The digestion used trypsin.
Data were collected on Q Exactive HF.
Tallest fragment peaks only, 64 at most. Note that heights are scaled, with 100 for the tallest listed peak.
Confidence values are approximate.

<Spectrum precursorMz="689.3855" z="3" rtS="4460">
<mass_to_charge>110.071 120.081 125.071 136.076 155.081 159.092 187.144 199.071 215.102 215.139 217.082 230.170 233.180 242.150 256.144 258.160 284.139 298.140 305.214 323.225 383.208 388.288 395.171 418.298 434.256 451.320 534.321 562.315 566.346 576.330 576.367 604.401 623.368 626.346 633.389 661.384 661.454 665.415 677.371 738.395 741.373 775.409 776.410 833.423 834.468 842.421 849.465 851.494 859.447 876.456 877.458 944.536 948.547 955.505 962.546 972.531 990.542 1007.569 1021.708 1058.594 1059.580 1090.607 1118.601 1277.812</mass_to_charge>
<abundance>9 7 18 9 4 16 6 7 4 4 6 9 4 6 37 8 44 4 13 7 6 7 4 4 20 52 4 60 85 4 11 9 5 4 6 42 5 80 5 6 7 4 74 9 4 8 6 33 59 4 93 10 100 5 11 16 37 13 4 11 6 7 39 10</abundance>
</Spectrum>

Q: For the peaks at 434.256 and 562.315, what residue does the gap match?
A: The separation is 128.059, consistent with glutamine (Q) at residue mass 128.059.

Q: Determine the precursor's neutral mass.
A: It comes to 2065.135 Da, via (m/z − 1.00728) × 3.

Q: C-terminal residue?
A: Lysine (K)

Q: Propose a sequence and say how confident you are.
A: [+304.2071]-EQVDTLQPWVDK[+304.2071]
Match probability: 99%
Other candidates: none

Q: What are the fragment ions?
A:
* 451.320 = y1
* 566.346 = y2
* 665.415 = y3
* 851.494 = y4
* 948.547 = y5
* 434.256 = b1
* 562.315 = b2
* 661.384 = b3
* 776.410 = b4
* 877.458 = b5
* 990.542 = b6
* 1118.601 = b7
* 834.468 = y4-NH3
* 1058.594 = y6-H2O
* 1059.580 = y6-NH3
* 859.447 = b5-H2O
* 972.531 = b6-H2O
* 534.321 = a2
* 633.389 = a3
* 849.465 = a5
* 962.546 = a6
* 1090.607 = a7
* 187.144 = internal TL-CO
* 199.071 = internal DT-H2O
* 215.102 = internal VD
* 215.139 = internal TL
* 217.082 = internal DT
* 242.150 = internal LQ
* 256.144 = internal PW-CO
* 284.139 = internal PW
* 383.208 = internal PWV
* 159.092 = immonium W
* 305.214 = tag ion